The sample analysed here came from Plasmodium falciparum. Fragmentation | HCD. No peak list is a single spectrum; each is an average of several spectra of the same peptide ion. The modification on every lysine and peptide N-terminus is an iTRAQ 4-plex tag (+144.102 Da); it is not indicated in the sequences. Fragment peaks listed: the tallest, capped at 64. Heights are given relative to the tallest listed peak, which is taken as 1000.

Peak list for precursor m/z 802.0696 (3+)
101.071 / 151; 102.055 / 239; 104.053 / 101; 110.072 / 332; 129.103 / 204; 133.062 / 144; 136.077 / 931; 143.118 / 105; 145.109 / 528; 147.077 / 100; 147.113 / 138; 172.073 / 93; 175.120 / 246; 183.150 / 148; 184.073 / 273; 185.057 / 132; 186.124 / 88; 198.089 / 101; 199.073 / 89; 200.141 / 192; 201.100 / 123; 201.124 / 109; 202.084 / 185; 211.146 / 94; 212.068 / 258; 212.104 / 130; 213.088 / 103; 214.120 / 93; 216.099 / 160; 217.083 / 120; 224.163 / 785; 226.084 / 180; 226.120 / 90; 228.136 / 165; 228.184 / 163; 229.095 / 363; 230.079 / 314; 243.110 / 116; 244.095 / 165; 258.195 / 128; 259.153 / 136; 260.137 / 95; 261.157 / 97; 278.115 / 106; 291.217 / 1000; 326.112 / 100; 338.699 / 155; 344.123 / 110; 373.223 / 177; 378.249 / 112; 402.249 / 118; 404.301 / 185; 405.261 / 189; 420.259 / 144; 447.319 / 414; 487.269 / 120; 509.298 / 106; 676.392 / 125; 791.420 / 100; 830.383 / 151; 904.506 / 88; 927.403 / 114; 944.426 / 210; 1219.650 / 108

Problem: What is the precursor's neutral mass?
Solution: A neutral mass of 2403.187 Da follows from (m/z − 1.00728) × 3.

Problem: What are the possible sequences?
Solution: LDNNNDNIQSDLLDNDKR
Match confidence: confident

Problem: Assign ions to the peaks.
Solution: [(175.120, "y1"), (447.319, "y2"), (224.163, "y2 2+"), (676.392, "y4"), (338.699, "y4 2+"), (791.420, "y5"), (904.506, "y6"), (509.298, "y7 2+"), (1219.650, "y9"), (258.195, "b1"), (373.223, "b2"), (487.269, "b3"), (830.383, "b6"), (944.426, "b7"), (927.403, "b7-NH3"), (344.123, "internal-DNN"), (101.071, "Q immonium"), (145.109, "cleaved tag")]